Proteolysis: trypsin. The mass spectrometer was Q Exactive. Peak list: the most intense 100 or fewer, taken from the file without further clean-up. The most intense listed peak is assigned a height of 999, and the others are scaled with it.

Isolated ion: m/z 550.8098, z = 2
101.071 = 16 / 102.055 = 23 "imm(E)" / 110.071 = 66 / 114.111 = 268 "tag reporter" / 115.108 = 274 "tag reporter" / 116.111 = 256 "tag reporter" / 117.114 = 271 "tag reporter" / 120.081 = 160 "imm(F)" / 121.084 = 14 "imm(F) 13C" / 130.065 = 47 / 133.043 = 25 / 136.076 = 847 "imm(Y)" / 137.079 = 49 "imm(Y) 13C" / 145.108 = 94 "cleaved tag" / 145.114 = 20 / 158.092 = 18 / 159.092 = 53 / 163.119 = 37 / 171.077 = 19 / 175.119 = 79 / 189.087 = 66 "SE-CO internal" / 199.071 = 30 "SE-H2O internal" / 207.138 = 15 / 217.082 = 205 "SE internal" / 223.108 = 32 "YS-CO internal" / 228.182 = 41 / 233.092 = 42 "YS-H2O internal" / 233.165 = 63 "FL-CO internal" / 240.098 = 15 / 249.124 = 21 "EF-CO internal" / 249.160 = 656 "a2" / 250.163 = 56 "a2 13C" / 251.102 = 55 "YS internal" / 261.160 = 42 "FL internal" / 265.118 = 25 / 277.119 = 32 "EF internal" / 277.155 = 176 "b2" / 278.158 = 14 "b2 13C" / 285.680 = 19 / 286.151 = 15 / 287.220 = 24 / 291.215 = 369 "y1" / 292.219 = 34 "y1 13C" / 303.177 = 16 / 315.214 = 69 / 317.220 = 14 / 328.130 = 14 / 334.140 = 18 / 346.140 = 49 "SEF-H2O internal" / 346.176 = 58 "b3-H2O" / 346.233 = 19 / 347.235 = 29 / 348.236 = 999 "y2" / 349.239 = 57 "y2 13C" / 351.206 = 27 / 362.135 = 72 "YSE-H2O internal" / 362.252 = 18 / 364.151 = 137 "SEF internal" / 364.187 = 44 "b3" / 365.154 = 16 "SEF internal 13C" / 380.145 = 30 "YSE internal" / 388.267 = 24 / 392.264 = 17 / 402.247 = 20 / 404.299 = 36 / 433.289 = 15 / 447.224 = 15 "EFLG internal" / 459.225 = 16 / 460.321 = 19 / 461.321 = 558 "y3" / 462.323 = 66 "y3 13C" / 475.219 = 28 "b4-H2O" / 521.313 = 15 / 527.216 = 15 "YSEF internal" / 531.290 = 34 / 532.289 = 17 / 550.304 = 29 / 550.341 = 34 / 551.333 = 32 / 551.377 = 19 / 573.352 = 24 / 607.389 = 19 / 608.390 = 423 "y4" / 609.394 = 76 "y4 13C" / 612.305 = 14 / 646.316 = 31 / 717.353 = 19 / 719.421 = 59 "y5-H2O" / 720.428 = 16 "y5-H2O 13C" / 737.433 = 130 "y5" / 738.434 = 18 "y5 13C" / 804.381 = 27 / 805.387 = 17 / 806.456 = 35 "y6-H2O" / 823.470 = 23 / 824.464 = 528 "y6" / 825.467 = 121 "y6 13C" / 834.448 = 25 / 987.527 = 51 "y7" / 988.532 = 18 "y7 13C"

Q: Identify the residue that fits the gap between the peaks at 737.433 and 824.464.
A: The match is serine (S): gap 87.031, residue mass 87.032.

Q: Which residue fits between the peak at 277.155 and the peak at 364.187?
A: Taking the difference yields 87.032, in agreement with serine (S), residue mass 87.032.

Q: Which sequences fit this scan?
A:
#1 LYSEFLGK[iTRAQ4plex] | very high